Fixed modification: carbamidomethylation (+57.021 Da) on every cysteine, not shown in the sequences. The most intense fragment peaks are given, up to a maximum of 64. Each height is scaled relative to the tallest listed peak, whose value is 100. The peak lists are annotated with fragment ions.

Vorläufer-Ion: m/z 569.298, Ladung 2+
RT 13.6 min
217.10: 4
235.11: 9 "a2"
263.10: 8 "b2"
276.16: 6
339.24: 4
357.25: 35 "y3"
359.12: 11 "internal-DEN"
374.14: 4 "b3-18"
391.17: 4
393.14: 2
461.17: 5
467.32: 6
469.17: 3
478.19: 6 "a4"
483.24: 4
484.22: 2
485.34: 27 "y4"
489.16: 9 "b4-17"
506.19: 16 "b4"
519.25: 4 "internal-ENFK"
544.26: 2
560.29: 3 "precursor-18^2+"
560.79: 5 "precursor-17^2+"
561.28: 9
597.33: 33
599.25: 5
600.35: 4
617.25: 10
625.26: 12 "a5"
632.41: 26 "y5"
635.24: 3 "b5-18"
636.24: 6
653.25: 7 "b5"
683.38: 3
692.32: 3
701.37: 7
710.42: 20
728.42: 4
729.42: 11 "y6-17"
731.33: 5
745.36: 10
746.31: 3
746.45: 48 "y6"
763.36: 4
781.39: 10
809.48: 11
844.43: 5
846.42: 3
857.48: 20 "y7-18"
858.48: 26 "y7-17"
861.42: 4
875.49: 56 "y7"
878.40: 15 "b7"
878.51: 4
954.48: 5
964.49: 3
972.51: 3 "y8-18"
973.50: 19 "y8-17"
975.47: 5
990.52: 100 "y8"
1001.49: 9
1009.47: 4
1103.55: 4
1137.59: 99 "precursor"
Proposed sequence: FDENFKPLK [tentative]; or FDENFKPIK [tentative]
These differ only by I and L, which have the same mass.
Measured neutral mass: 1136.581 Da

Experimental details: The peptides result from digestion with trypsin. The experiment used timsTOF Pro as its mass spectrometer.